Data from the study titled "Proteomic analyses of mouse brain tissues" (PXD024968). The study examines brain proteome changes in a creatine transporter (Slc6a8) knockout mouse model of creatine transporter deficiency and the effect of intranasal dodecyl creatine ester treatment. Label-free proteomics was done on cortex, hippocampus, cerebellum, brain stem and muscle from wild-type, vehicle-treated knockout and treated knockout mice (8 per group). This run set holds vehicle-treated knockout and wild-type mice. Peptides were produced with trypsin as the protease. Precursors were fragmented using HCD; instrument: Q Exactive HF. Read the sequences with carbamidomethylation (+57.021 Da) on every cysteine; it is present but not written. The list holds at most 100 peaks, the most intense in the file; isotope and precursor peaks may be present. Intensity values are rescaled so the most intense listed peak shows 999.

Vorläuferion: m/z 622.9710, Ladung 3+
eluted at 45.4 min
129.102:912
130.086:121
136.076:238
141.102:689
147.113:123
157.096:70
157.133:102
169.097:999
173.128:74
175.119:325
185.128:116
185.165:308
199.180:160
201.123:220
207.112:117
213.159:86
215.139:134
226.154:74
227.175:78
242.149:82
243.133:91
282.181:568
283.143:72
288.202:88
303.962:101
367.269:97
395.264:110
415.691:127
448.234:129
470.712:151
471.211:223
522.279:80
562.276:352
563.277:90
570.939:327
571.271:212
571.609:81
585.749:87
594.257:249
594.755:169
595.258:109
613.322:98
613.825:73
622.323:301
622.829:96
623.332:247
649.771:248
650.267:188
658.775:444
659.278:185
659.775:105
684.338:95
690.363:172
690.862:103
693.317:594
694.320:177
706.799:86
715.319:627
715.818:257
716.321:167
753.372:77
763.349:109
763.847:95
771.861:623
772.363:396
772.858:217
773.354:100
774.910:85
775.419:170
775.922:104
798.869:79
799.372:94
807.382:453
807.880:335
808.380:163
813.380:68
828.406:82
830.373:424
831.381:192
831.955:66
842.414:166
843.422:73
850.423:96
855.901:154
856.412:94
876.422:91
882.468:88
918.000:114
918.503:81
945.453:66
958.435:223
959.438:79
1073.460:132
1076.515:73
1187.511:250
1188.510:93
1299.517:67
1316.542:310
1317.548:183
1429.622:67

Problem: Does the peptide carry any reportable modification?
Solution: None.

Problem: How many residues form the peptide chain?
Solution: Length: 16 residues.

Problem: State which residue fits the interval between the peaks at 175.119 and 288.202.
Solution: For a gap of 113.083, the match is leucine or isoleucine (L/I), with residue mass 113.084.

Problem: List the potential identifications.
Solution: {"GVPALIENDQHMNCIR": "99%"}

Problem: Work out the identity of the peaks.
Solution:
169.097 PA internal
129.102 a2
141.102 PA-CO internal
715.319 y11++
771.861 y12++
693.317 y5
282.181 PAL internal
807.382 y13++
658.775 y10++
830.373 y6
772.363 y12++ isotope
562.276 y4
807.880 y13++ isotope
570.939 y14+++
175.119 y1
1316.542 y10
715.818 y11++ isotope
1187.511 y9
594.257 y9++
649.771 y10-H2O++
471.211 y7-NH3++
958.435 y7
772.858 y12++ 2nd isotope
571.271 y14+++ isotope
831.381 y6 isotope
650.267 y10-H2O++ isotope
659.278 y10++ isotope
1317.548 y10 isotope
694.320 y5 isotope
594.755 y9++ isotope
716.321 y11++ 2nd isotope
808.380 y13++ 2nd isotope
199.180 LI-CO internal
855.901 y14++
215.139 IE-CO internal
1073.460 y8
448.234 y3
415.691 y6++
185.128 AL internal
395.264 PALI internal
595.258 y9++ 2nd isotope
763.349 y12-NH3++
659.775 y10++ 2nd isotope
157.133 AL-CO internal
773.354 y12++ 3rd isotope
763.847 y12-NH3++ isotope
799.372 y13-NH3++ isotope
1188.510 y9 isotope
243.133 IE internal
563.277 y4 isotope
288.202 y2
585.749 y9-NH3++
706.799 y11-NH3++
571.609 y14+++ 2nd isotope
959.438 y7 isotope
798.869 y13-NH3++
227.175 LI internal
226.154 a3
157.096 b2
1299.517 y10-NH3
1429.622 y11